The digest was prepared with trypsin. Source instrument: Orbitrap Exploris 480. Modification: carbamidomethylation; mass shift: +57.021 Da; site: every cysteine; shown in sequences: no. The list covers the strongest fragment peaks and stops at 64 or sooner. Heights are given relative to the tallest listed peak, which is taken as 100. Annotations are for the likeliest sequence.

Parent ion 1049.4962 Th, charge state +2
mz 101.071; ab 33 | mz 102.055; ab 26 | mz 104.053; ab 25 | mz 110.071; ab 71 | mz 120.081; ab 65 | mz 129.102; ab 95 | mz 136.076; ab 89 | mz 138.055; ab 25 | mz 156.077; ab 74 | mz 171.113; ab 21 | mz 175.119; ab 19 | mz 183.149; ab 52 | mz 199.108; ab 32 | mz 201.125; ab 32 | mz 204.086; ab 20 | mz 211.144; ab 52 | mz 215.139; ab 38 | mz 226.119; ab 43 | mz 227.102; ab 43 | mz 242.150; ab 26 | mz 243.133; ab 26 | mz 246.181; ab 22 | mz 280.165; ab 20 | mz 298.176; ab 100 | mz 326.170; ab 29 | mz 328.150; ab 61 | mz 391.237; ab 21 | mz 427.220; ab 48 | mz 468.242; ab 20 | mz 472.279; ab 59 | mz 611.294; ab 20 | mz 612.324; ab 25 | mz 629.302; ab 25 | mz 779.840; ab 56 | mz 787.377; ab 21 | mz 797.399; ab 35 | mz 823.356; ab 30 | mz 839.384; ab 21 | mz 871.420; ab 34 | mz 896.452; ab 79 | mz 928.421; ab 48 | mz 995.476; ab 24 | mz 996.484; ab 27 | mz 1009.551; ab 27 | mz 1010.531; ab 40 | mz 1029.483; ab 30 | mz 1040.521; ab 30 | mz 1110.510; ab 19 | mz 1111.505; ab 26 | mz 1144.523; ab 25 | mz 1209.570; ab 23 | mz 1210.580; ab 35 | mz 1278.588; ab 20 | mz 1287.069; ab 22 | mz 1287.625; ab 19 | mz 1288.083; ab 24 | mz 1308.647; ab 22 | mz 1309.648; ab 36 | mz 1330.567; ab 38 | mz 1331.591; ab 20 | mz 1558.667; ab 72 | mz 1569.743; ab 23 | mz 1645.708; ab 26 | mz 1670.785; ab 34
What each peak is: y1 +H = 156.077; y5 = 612.324; y8 +SGD = 871.420; y10 +SA = 1029.483; y11 +D = 1144.523; y13 +GE = 1330.567; y15 +PM = 1558.667; y15++ = 779.840; y16 +S = 1645.708; y16++ = 823.356; y18++ +PL = 928.421; b2 +EI = 243.133; b12-H2O = 1209.570; a1 = 102.055; a2 = 215.139; PLS-H2O internal = 280.165; PLS internal = 298.176; immonium M = 104.053; immonium H = 110.071
Peptide call: EIPLSPMGEDSASGDIETLH, good, 85%
Calculated mass: 2096.9572 Da
Precursor mass error: +9.8 ppm